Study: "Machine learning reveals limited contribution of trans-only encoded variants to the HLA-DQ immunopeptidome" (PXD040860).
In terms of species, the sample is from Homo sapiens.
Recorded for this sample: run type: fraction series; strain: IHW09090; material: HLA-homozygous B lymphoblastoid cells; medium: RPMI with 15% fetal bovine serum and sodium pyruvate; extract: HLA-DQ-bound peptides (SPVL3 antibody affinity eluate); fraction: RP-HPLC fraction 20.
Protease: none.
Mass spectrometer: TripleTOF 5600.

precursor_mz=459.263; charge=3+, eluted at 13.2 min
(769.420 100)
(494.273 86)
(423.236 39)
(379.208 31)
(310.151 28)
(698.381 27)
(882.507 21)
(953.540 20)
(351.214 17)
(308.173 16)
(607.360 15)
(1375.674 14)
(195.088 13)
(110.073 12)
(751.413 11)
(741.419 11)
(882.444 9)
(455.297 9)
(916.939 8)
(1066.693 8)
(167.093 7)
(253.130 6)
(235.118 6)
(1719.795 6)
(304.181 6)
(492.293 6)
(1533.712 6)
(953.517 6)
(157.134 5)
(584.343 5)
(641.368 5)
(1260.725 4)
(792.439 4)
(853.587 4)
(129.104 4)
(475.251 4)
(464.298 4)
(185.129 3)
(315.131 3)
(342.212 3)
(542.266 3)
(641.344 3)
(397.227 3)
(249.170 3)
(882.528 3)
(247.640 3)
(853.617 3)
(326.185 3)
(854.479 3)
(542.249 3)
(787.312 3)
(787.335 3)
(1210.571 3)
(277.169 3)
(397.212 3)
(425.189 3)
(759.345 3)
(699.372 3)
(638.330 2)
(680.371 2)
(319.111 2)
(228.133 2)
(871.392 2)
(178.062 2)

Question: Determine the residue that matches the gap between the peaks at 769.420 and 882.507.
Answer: The interval measures 113.087 and matches leucine or isoleucine (L/I), residue mass 113.084.

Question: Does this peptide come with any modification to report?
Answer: No, none.

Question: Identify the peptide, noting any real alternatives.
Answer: KVNIEGGAIALGHP (99%)

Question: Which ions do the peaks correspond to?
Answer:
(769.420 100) [b8]
(494.273 86) [y5]
(423.236 39) [y4]
(379.208 31) [ALGH internal]
(310.151 28) [y3]
(698.381 27) [b7]
(882.507 21) [b9]
(953.540 20) [b10]
(351.214 17) [n/a]
(308.173 16) [LGH internal]
(607.360 15) [y6]
(1375.674 14) [n/a]
(195.088 13) [GH internal]
(110.073 12) [Imm-H]
(751.413 11) [b8-H2O]
(741.419 11) [n/a]
(882.444 9) [n/a]
(455.297 9) [b4]
(916.939 8) [n/a]
(1066.693 8) [n/a]
(167.093 7) [GH-CO internal]
(253.130 6) [y2]
(235.118 6) [y2-H2O]
(1719.795 6) [n/a]
(304.181 6) [y6^2]
(492.293 6) [n/a]
(1533.712 6) [n/a]
(953.517 6) [n/a]
(157.134 5) [AI-CO internal]
(584.343 5) [b5]
(641.368 5) [b6]
(1260.725 4) [b13]
(792.439 4) [y9]
(853.587 4) [n/a]
(129.104 4) [n/a]
(475.251 4) [n/a]
(464.298 4) [n/a]
(185.129 3) [AI internal]
(315.131 3) [EGGA internal]
(342.212 3) [b3]
(542.266 3) [n/a]
(641.344 3) [n/a]
(397.227 3) [n/a]
(249.170 3) [n/a]
(882.528 3) [n/a]
(247.640 3) [y5^2]
(853.617 3) [n/a]
(326.185 3) [n/a]
(854.479 3) [n/a]
(542.249 3) [n/a]
(787.312 3) [n/a]
(787.335 3) [n/a]
(1210.571 3) [n/a]
(277.169 3) [n/a]
(397.212 3) [n/a]
(425.189 3) [n/a]
(759.345 3) [n/a]
(699.372 3) [n/a]
(638.330 2) [n/a]
(680.371 2) [b7-H2O]
(319.111 2) [n/a]
(228.133 2) [NI internal]
(871.392 2) [n/a]
(178.062 2) [n/a]